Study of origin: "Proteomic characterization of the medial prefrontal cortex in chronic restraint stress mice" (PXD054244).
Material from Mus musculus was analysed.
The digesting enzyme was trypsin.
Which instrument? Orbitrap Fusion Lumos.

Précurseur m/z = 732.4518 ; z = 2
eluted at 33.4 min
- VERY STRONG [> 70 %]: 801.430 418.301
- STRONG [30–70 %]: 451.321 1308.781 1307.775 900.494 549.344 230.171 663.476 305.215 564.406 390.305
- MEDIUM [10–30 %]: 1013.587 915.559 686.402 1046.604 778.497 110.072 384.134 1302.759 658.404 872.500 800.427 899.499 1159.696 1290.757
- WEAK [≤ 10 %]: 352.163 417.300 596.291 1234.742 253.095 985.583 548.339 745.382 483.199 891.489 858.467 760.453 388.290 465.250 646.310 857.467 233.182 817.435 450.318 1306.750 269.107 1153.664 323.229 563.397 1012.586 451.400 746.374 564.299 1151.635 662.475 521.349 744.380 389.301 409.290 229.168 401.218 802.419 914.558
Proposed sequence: (+304.21)-IMHDVIK(+304.21) [99%]
Modifications: a TMTpro tag on the N-terminus and a TMTpro tag on K7
Monoisotopic mass: 1462.8827 Da
Error: +4.3 ppm
Share of listed intensity explained: 64%
Bond coverage: 6 of 6
Protein match: Syntaxin-binding protein 1 (Stxbp1, O08599)
Location: 14-20
Species: Mus musculus
Order not shown by the fragments: none
Peak identities: 110.072 (imm(H)) | 253.095 (int HD) | 269.107 (int MH) | 305.215 (cleaved tag) | 352.163 (int HDV) | 384.134 (int MHD) | 390.305 (a1) | 401.218 (b4^2+) | 418.301 (b1) | 451.321 (y1) | 465.250 (int HDVI) | 521.349 (a2) | 549.344 (b2) | 564.406 (y2) | 658.404 (a3) | 663.476 (y3) | 686.402 (b3) | 778.497 (y4) | 801.430 (b4) | 872.500 (a5) | 900.494 (b5) | 915.559 (y5) | 985.583 (a6) | 1013.587 (b6) | 1046.604 (y6)